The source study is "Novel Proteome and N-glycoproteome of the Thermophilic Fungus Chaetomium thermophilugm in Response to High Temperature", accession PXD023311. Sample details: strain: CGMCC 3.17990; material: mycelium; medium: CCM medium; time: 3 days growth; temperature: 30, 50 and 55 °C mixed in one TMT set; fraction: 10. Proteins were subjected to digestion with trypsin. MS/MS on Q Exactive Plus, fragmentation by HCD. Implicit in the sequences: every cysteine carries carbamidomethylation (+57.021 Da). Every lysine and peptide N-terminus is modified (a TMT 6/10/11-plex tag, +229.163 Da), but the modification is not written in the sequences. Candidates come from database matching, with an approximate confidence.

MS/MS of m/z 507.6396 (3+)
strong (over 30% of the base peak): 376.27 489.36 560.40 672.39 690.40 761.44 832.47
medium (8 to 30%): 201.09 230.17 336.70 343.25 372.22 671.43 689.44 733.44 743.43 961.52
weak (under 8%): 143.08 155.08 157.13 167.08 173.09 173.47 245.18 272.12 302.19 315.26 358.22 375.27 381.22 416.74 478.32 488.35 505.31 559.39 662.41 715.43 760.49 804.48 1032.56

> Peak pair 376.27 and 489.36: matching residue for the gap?
The gap amounts to 113.09; the matching residue is leucine or isoleucine (L/I) at residue mass 113.08.

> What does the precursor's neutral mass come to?
Result 1519.897 Da; calc: (m/z − 1.00728) × 3.

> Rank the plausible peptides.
{"IYPSAAEALK": "99%"}

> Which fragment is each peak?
{"376.27": "y(1)", "489.36": "y(2)", "245.18": "y(2)(2+)", "560.40": "y(3)", "689.44": "y(4)", "343.25": "b(1)", "690.40": "b(4)", "761.44": "b(5)", "832.47": "b(6)", "961.52": "b(7)", "1032.56": "b(8)", "671.43": "y(4)-H2O", "672.39": "b(4)-H2O", "743.43": "b(5)-H2O", "315.26": "a(1)", "478.32": "a(2)", "662.41": "a(4)", "733.44": "a(5)", "804.48": "a(6)", "143.08": "int(AA)", "173.09": "int(AE-CO)", "201.09": "int(AE)", "272.12": "int(AAE)", "230.17": "tag ion"}

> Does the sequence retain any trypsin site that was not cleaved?
None present.